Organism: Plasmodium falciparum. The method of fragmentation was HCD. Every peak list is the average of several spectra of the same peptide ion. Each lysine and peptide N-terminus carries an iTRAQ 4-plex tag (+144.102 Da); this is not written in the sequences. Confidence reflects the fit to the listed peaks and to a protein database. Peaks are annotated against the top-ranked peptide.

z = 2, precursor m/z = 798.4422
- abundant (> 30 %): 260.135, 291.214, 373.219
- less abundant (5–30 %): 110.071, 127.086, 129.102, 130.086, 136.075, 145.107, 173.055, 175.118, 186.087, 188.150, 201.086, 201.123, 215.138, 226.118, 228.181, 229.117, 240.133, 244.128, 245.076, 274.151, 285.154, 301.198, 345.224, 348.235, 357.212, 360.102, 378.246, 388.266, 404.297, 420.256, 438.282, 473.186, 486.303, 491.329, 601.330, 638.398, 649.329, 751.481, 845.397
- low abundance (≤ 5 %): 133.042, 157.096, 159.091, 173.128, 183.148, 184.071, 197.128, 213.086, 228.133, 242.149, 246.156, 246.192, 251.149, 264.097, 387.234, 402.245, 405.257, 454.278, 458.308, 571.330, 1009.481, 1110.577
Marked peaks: [(145.107, "whole tag"), (173.128, "int SI-CO"), (201.123, "int SI"), (229.117, "int ID"), (245.076, "int DE"), (260.135, "b1"), (291.214, "y1"), (345.224, "a2"), (360.102, "int DED"), (373.219, "b2"), (404.297, "y2"), (458.308, "a3"), (473.186, "int IDED"), (486.303, "b3"), (491.329, "y3"), (601.330, "b4"), (638.398, "y4"), (751.481, "y5"), (845.397, "b6"), (1110.577, "y8")]
Sequence: DIIDEDIFSIK (99%)
Chemical formula: C67[13C]6H118N14[15N]2O23
Share of listed intensity explained: 55%
Order taken from the database: E5-D6